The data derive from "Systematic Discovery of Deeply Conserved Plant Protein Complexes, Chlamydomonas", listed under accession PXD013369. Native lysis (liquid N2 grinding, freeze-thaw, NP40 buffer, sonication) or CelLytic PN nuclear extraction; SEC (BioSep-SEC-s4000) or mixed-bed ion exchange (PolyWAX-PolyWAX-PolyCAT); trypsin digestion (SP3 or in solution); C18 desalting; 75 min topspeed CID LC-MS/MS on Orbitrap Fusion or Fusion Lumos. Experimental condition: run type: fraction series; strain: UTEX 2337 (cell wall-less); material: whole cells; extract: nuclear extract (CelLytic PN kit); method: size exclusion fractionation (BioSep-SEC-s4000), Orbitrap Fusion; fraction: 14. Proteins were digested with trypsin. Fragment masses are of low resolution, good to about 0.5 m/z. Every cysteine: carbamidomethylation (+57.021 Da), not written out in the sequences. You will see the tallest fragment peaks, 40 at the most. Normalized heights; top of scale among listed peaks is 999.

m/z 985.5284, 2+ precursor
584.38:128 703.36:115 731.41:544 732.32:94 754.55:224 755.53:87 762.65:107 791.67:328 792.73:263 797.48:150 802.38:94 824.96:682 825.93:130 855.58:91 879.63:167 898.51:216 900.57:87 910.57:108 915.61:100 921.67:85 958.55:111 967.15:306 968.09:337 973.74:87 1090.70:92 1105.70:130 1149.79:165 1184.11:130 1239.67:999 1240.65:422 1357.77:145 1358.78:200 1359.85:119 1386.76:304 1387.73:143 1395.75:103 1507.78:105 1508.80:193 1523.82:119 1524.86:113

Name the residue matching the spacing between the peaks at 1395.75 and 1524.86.
The spacing comes out at 129.11. That corresponds to glutamate (E), residue mass 129.04.

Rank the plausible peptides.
{"LVYAHFPININIENQGK": "99%"}

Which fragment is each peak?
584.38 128 b5
703.36 115 a6
731.41 544 b6
732.32 94 b6 iso1
754.55 224 unassigned
755.53 87 unassigned
762.65 107 y13++
791.67 328 unassigned
792.73 263 unassigned
797.48 150 unassigned
802.38 94 y7
824.96 682 unassigned
825.93 130 unassigned
855.58 91 unassigned
879.63 167 y15++
898.51 216 y8-NH3
900.57 87 unassigned
910.57 108 unassigned
915.61 100 y8
921.67 85 unassigned
958.55 111 unassigned
967.15 306 unassigned
968.09 337 unassigned
973.74 87 unassigned
1090.70 92 unassigned
1105.70 130 unassigned
1149.79 165 unassigned
1184.11 130 unassigned
1239.67 999 y11
1240.65 422 y11 iso1
1357.77 145 unassigned
1358.78 200 unassigned
1359.85 119 unassigned
1386.76 304 y12
1387.73 143 y12 iso1
1395.75 103 b12
1507.78 105 b13-NH3
1508.80 193 unassigned
1523.82 119 y13
1524.86 113 b13